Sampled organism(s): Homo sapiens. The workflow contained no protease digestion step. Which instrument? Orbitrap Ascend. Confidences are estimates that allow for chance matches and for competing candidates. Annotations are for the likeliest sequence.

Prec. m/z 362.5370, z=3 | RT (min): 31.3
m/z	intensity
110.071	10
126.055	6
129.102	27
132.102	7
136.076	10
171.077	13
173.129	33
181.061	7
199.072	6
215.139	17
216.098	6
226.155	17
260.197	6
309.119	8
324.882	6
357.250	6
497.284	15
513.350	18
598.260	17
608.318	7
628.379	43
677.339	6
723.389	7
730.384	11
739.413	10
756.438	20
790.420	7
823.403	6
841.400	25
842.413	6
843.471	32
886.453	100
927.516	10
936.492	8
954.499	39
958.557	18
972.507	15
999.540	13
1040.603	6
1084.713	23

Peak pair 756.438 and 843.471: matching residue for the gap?
The interval measures 87.033 and matches serine (S), residue mass 87.032.

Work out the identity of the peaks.
132.102 [y1 +L] | 260.197 [y2 +K] | 357.250 [y3 +P] | 513.350 [y4 +R] | 628.379 [y5 +D] | 756.438 [y6 +Q] | 843.471 [y7 +S] | 972.507 [y8 +E] | 954.499 [b8] | 739.413 [y6-NH3] | 936.492 [b8-H2O] | 215.139 [a2] | 497.284 [int. DRPK]

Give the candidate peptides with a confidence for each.
IESQDRPKL
Estimated confidence: very strong, 99%

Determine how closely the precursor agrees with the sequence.
Taking 362.5365 as the calculated m/z, the error equals +1.4 ppm.